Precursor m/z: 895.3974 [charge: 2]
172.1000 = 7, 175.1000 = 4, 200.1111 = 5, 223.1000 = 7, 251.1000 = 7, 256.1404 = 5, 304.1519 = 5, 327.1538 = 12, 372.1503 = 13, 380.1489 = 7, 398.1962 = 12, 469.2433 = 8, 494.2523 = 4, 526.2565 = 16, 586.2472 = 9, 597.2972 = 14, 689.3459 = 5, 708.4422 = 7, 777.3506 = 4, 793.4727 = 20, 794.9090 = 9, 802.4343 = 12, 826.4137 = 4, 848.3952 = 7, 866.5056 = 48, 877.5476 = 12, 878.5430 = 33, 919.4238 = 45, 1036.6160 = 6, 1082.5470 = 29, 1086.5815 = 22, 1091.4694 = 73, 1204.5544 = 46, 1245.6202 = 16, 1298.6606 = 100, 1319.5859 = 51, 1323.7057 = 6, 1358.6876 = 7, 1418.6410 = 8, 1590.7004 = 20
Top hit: [+57.0215]-AAGDVDIGDAAYYFER
Probability correct: 0.70
Other contenders: AAGD[+57.0215]VDIGDAAYYFER - 0.05
The site of the modification is ambiguous.
Ion assignments, assuming the first:
m/z 777.3506: y5
m/z 848.3952: y6
m/z 919.4238: y7
m/z 1091.4694: y9
m/z 1204.5544: y10
m/z 1319.5859: y11
m/z 1418.6410: y12
m/z 1590.7004: y14
m/z 372.1503: b4
m/z 586.2472: b6

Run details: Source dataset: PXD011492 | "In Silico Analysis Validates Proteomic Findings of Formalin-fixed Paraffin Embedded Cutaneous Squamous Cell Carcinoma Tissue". The specimen is from Homo sapiens. Sample conditions: material: skin tissue, formalin-fixed paraffin-embedded, laser-capture microdissected; clinical group: cutaneous squamous cell carcinoma tumor. The peptides result from digestion with trypsin. Measurements were performed with LTQ Orbitrap as the instrument.